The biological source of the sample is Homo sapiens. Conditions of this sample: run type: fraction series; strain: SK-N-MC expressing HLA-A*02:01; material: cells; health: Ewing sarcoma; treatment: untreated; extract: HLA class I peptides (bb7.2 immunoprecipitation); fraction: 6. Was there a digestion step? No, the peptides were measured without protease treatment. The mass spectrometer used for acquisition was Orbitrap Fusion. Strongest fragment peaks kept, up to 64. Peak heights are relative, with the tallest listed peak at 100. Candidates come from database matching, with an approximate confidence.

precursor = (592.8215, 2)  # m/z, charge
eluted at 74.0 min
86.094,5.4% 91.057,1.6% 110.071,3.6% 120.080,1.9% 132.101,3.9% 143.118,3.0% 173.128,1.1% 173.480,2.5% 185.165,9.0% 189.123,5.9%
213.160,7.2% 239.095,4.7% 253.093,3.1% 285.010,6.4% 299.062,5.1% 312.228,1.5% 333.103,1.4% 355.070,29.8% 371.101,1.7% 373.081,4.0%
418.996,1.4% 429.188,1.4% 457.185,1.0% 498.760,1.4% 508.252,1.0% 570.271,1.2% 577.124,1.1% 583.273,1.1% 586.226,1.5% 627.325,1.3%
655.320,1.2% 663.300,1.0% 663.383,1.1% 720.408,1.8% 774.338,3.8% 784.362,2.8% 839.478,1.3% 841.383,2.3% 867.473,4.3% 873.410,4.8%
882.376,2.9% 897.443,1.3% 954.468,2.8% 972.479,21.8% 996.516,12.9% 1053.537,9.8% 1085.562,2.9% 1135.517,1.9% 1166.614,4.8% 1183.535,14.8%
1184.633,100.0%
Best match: VLVVHDGFEGL - firm, 99%
Formula: C55H85N13O16
Calculated monoisotopic mass: 1183.6237 Da
Error: +4.0 ppm
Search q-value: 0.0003
Taxon: Homo sapiens
Neutral mass: 1183.628 Da
Residues the ladder does not order: H5-D6
Fragment annotation: immonium L/I (86.094), immonium H (110.071), immonium F (120.080), y1 (132.101), a2 (185.165), y2 (189.123), b2 (213.160), b3 (312.228), internal HDGF (457.185), b9++ (498.760), b6 (663.383), b7 (720.408), y7 (774.338), a8 (839.478), b8 (867.473), y8 (873.410), y9-H2O (954.468), y9 (972.479), b9 (996.516), b10 (1053.537), y10 (1085.562), p (1184.633)